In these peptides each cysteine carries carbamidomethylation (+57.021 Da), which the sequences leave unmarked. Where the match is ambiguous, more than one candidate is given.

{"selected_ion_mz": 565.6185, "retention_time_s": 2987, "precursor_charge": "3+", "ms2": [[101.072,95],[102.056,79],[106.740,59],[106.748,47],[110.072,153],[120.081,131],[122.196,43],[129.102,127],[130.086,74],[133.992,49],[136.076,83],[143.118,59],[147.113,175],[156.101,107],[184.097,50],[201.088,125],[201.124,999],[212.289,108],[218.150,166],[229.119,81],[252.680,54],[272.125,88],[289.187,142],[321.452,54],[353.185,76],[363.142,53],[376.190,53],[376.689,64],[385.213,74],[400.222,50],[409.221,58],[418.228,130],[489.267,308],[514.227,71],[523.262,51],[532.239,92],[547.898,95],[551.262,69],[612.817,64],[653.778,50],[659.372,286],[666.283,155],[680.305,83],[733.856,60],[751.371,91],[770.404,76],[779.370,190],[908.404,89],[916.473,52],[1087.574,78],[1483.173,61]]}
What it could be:
* DINEHGIEQGLAEAAK (0.99)
Mods: none
Formula: C71H115N21O27
Precursor mass error: +3.9 ppm
Bonds covered: 10 of 15
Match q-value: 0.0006
Precursor neutral mass: 1693.834 Da
Peaks accounted for: Q immonium (101.072); E immonium (102.056); H immonium (110.072); y1-H2O+ (129.102); y1-NH3+ (130.086); y1+ (147.113); int AE (201.088); a2+ (201.124); y2+ (218.150); b2+ (229.119); int AEA (272.125); y3+ (289.187); y8-H2O++ (385.213); y4-H2O+ (400.222); y4+ (418.228); y5+ (489.267); y7+ (659.372); b6+ (666.283); a7+ (751.371); y8-NH3+ (770.404); b7+ (779.370); b8+ (908.404); y9+ (916.473)

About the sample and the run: The peptides result from digestion with trypsin.